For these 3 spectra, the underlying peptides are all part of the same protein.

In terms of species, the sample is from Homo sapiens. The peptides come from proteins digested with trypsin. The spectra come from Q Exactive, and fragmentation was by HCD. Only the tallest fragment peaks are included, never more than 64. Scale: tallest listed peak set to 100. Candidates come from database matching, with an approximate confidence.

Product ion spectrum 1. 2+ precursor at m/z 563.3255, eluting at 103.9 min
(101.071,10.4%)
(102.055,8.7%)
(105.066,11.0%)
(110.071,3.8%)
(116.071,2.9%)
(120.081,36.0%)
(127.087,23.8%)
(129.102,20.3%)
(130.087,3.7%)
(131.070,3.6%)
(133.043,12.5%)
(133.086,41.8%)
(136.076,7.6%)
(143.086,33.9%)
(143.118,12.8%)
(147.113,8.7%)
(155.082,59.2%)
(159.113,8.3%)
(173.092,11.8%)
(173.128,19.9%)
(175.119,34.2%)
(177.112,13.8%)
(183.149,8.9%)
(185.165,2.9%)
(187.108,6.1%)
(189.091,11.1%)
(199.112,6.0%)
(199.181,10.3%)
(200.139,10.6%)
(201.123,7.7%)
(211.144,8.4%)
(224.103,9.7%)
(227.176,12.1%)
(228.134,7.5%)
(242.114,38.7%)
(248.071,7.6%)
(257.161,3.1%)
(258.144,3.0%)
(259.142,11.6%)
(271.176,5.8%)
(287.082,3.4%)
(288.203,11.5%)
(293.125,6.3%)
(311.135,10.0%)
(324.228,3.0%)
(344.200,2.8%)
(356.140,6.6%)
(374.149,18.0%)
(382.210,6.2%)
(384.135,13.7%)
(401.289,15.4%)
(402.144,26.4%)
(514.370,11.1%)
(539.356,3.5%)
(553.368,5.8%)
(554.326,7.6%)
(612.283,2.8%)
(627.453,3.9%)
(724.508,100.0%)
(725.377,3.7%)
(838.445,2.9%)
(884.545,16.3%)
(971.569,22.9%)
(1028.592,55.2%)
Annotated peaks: y1 +R at 175.119; y2 +I at 288.203; y3 +L at 401.289; y4 +I at 514.370; y5 +I at 627.453; y6 +P at 724.508; y7 +C(cam) at 884.545; y8 +S at 971.569; y9 +G at 1028.592; b2 +PG at 155.082; b3 +S at 242.114; b4 +C(cam) at 402.144; b6 +PI at 612.283; b8 +IL at 838.445; y2-NH3 at 271.176; b3-H2O at 224.103; b4-H2O at 384.135; a2 at 127.087; a4 at 374.149; parent-H2O 2+ at 554.326; int(PI-CO) at 183.149; int(II-CO) at 199.181; int(PI) at 211.144; int(II) at 227.176; int(SC(cam)) at 248.071; int(PII) at 324.228; immonium C(cam) at 133.043
Shortlist:
  PGSC(cam)PIILIR [near certain]

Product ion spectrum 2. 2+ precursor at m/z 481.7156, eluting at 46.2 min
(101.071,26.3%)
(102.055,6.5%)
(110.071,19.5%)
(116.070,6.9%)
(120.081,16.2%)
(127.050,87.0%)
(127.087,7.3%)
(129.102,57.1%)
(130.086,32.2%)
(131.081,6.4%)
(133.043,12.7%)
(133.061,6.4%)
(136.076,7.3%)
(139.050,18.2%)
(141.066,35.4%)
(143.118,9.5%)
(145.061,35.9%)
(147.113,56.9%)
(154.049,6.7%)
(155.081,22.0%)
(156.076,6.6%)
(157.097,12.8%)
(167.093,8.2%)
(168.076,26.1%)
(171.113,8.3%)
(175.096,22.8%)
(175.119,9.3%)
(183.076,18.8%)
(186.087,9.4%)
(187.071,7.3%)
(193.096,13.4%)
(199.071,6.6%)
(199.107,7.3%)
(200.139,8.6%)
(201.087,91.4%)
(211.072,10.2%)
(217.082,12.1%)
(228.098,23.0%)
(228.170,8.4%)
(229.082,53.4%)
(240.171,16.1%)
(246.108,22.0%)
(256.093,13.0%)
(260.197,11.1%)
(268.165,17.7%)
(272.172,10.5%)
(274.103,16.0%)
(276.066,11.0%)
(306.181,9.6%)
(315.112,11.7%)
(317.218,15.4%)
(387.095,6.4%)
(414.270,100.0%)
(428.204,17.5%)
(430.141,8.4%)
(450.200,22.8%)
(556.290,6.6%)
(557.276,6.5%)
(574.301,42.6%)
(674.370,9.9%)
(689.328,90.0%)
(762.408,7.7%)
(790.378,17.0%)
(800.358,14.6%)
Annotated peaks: y1 +K at 147.113; y2 +I at 260.197; y3 +G at 317.218; y4 +P at 414.270; y5 +C(cam) at 574.301; y6 +D at 689.328; y7 +T at 790.378; b2 +(cam)-DT at 274.103; y1-H2O at 129.102; y1-NH3 at 130.086; y5-NH3 at 557.276; b2-H2O at 256.093; a1 at 145.061; a2 at 246.108; int(PGI) at 268.165; int(C(cam)PG) at 315.112; int(DC(cam)PG) at 430.141; immonium C(cam) at 133.043
Shortlist:
  (cam)-DTDC(cam)PGIK [very likely]

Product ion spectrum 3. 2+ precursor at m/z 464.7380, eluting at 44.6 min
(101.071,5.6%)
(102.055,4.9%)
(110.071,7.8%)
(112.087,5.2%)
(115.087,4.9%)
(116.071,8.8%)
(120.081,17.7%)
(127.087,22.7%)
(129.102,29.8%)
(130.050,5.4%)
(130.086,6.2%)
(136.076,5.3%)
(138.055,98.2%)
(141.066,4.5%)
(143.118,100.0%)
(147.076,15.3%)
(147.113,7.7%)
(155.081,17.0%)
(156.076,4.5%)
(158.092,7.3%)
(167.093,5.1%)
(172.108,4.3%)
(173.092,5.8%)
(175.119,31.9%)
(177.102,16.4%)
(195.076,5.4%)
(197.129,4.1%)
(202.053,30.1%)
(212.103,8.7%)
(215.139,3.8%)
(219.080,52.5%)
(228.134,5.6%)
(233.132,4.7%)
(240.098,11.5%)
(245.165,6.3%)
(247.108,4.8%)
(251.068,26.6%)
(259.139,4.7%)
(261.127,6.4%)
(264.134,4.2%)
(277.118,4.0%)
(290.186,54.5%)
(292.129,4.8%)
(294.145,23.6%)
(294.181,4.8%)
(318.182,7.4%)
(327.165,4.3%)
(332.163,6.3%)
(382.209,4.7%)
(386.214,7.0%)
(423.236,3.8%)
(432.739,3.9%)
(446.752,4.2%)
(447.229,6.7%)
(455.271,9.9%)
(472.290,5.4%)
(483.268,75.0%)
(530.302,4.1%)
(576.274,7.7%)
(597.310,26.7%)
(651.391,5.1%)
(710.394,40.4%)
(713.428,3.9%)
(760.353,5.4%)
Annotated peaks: y1 +R at 175.119; y3 +PN at 386.214; y4 +P at 483.268; y5 +N at 597.310; y6 +L at 710.394; b2 +AM(ox) at 219.080; b3 +L at 332.163; y1-NH3 at 158.092; b2-CH4SO at 155.081; b4-CH4SO at 382.209; parent-CH4SO 2+ at 432.739; immonium R-NH3 at 112.087
Shortlist:
  AM(ox)LNPPNR [near certain]

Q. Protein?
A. Elafin (PI3, P19957).

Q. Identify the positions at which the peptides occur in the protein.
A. PGSCPIILIR (73-82), AMLNPPNR (84-91), DTDCPGIK (95-102).

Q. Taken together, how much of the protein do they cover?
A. covered=26; length=117 residues; coverage=22%